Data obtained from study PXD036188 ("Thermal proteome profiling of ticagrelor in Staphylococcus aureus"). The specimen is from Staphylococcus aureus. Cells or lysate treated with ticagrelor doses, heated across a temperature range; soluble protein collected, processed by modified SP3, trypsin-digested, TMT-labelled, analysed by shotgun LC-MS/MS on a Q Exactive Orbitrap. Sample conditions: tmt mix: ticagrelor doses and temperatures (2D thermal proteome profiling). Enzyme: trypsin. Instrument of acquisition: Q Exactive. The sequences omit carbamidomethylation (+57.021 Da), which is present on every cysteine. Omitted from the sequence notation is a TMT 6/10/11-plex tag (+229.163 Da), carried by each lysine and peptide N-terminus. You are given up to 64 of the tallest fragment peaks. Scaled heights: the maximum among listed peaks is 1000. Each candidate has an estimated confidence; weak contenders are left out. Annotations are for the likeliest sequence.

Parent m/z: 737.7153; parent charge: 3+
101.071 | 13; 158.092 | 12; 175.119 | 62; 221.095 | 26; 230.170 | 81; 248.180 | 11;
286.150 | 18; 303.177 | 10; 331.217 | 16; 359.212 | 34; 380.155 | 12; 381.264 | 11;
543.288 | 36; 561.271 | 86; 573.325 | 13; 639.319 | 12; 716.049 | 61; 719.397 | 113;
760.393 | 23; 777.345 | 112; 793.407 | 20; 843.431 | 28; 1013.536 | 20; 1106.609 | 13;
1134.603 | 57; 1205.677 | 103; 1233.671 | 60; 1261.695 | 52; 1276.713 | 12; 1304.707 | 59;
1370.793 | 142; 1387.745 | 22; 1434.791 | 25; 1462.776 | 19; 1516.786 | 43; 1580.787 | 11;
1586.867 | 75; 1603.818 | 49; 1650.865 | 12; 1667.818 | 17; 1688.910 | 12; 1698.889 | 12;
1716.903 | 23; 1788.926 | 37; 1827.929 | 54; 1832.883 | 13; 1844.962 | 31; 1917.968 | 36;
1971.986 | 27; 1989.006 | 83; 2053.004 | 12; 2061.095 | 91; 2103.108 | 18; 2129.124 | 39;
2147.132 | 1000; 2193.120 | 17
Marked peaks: 175.119 = y1+; 303.177 = y2+; 760.393 = y6+; 1434.791 = y10+; 1650.865 = y12+; 359.212 = b1+; 561.271 = b3+; 777.345 = b5+; 1134.603 = b6+; 1233.671 = b7+; 1304.707 = b8+; 1580.787 = b10+; 1667.818 = b11+; 158.092 = y1-NH3+; 286.150 = y2-NH3+; 843.431 = y7-CH4SO+; 1013.536 = y9-CH4SO+; 1370.793 = y10-CH4SO+; 1586.867 = y12-CH4SO+; 1788.926 = y14-CH4SO+; 1387.745 = b9-CH4SO+; 1516.786 = b10-CH4SO+; 1603.818 = b11-CH4SO+; 1716.903 = b12-CH4SO+; 1844.962 = b13-CH4SO+; 331.217 = a1+; 1106.609 = a6+; 1205.677 = a7+; 1276.713 = a8+; 101.071 = Q immonium; 230.170 = tag ion
Sequence: ESDTDKVAM[Oxidation]ESLQQR [0.99]
Modifications: oxidation on M9
Monoisotopic mass: 2210.1255 Da
Bonds covered: 11 of 14
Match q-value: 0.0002
Neutral mass: 2210.124 Da